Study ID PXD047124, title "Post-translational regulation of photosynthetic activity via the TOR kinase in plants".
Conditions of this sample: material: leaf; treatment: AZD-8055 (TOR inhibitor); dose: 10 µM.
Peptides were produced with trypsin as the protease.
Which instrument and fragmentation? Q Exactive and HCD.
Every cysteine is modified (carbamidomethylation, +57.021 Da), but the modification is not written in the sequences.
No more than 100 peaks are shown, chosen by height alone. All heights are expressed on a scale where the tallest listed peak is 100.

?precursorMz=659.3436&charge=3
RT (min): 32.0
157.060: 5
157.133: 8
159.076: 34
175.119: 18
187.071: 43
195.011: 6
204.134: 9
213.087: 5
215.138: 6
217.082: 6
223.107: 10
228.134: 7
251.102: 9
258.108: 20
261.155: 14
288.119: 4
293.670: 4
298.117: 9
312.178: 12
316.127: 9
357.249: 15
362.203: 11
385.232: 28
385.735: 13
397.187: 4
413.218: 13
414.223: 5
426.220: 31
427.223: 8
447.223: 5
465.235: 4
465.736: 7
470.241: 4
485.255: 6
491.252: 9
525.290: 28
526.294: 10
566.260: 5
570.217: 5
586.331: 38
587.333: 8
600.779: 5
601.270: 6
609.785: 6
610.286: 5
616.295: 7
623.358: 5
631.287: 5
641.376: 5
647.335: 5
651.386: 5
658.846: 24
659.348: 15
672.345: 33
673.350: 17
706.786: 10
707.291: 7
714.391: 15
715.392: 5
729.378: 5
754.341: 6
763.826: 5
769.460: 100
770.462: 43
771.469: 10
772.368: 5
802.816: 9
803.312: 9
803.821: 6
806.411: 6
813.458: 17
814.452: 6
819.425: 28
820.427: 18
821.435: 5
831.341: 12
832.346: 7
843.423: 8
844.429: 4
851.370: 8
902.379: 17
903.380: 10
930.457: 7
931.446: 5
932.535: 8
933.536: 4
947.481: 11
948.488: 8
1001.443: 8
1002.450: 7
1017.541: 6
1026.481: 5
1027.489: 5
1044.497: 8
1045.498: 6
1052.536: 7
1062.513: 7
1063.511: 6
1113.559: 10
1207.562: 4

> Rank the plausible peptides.
MKGPAMINNSYPPAFPLK
Est. probability: 0.99

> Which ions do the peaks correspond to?
ion	m/z
int(NNS-H2O)	298.12
int(NNS)	316.13
y3	357.25
y7++	385.23
y7++ isotope	385.74
b4-NH3	397.19
int(PPAF)	413.22
int(PPAF) isotope	414.22
b5	485.26
b6	616.30
int(PPAFPL)	623.36
y12-NH3++	672.35
b7	729.38
y7	769.46
y7 isotope	770.46
y7 2nd isotope	771.47
b8	843.42
b8 isotope	844.43
y8	932.54
y8 isotope	933.54
b10-H2O	1026.48
b10-H2O isotope	1027.49
b10	1044.50
b10 isotope	1045.50
b11	1207.56